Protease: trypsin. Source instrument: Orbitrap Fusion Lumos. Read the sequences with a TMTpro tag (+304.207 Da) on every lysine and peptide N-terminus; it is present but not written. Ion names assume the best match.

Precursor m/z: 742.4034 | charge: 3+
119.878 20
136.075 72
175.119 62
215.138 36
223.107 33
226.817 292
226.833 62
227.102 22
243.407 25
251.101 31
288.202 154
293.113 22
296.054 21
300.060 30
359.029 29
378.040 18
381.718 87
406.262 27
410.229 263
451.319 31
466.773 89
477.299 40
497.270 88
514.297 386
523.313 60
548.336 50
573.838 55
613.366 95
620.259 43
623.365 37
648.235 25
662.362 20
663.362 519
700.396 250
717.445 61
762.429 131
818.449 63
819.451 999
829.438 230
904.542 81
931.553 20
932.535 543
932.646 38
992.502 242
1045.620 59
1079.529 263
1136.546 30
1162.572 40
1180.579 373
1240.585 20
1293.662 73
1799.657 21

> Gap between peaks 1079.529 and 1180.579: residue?
With a residue mass of 101.048, threonine (T) matches the gap of 101.050.

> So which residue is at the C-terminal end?
Arginine (R)

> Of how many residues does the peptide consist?
Its length is 18 residues.

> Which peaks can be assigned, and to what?
ion	m/z
y1	175.12
y2	288.20
y4	514.30
y5	613.37
y6	700.40
y7	829.44
y8	992.50
y9	1079.53
y10	1180.58
y11	1293.66
b1	406.26
b2	477.30
b3	548.34
b4	663.36
b5	762.43
b6	819.45
b7	932.54
b8	1045.62
y4-NH3	497.27
y10-H2O	1162.57
a7	904.54
IT internal	215.14
SY-CO internal	223.11
PE internal	227.10
SY internal	251.10
YE internal	293.11
imm(Y)	136.08

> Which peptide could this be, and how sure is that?
TAADVGLITSYESVPELR
Match probability: 0.99